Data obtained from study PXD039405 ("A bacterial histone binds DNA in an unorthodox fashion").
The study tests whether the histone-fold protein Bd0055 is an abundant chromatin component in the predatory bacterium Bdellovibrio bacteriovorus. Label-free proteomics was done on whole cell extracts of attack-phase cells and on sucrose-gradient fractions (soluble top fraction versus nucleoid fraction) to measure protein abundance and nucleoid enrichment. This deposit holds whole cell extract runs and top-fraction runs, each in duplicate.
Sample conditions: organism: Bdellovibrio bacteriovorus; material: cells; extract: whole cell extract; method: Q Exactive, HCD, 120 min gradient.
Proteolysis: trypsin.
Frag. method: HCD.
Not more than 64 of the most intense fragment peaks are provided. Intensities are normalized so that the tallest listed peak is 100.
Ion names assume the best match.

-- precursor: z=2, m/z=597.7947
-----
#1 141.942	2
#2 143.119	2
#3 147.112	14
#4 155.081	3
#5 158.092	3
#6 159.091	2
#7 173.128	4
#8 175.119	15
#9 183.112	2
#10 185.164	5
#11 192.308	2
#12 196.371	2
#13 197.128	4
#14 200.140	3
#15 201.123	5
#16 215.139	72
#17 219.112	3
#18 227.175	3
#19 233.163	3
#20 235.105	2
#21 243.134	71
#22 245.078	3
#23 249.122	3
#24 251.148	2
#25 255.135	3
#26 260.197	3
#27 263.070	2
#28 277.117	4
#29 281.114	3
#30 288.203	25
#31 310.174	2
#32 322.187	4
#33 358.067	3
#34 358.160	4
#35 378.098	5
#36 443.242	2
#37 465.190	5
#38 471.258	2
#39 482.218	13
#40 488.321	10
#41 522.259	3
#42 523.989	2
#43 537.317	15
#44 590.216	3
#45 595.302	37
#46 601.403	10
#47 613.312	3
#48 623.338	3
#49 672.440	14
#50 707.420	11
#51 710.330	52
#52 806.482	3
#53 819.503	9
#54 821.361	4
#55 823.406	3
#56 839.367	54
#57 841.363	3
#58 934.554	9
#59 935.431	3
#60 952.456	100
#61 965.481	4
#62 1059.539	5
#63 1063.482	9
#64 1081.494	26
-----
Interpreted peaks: 175.119 is y(1)+, 322.187 is y(2)+, 482.218 is y(3)+, 595.302 is y(4)+, 710.330 is y(5)+, 839.367 is y(6)+, 952.456 is y(7)+, 1081.494 is y(8)+, 243.134 is b(2)+, 158.092 is y(1)-NH3+, 465.190 is y(3)-NH3+, 821.361 is y(6)-H2O+, 935.431 is y(7)-NH3+, 1063.482 is y(8)-H2O+, 215.139 is a(2)+, 245.078 is int ED, 358.160 is int LED
Assignment: IELEDLC(+57.02)FR (99%)
Modifications: carbamidomethylation on C7
Formula: C52H83N13O17S
Theoretical neutral mass: 1193.5751 Da
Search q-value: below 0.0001